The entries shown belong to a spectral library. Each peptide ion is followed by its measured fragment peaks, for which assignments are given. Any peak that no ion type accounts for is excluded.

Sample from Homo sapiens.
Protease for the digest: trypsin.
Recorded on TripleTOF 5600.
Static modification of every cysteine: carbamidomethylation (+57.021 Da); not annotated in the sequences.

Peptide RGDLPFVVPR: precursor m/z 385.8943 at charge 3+
• 442.247 100 "b4"
• 470.314 74 "y4"
• 686.375 44 "b6"
• 617.389 39 "y5"
• 329.159 37 "b3"
• 371.243 36 "y3"
• 272.172 22 "y2"
• 785.447 14 "b7"
• 270.152 11 "b5²⁺"
• 658.374 10 "a6"
• 255.145 8 "y2-NH3"
• 357.722 6 "y6²⁺"
• 175.117 5 "y1"
• 714.443 4 "y6"
• 414.248 4 "a4"
• 245.128 2 "int(PF)"
• 343.687 2 "b6²⁺"
• 539.302 2 "b5"
• 354.218 1 "y3-NH3"
• 312.136 1 "b3-NH3"
• 235.658 1 "y4²⁺"
• 393.221 1 "b7²⁺"
Certainty: very high, 99%

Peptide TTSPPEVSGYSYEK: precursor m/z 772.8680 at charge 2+
• 628.304 100 "y11²⁺"
• 1158.532 41 "y10"
• 932.445 20 "y8"
• 526.253 11 "y4"
• 272.124 9 "b3-H2O"
• 324.159 9 "int(PPE)"
• 326.173 8 "int(PEV)"
• 746.339 8 "y6"
• 1342.631 8 "y12"
• 1255.576 7 "y11"
• 276.155 6 "y2"
• 130.086 6 "y1-NH3"
• 203.101 6 "b2"
• 423.223 6 "int(PPEV)"
• 1061.461 6 "y9"
• 258.141 5 "y2-H2O"
• 579.760 5 "y10²⁺"
• 662.818 5 "y12-H2O²⁺"
• 671.820 5 "y12²⁺"
• 689.323 5 "y5"
• 1140.543 5 "y10-H2O"
Certainty: very high, 99%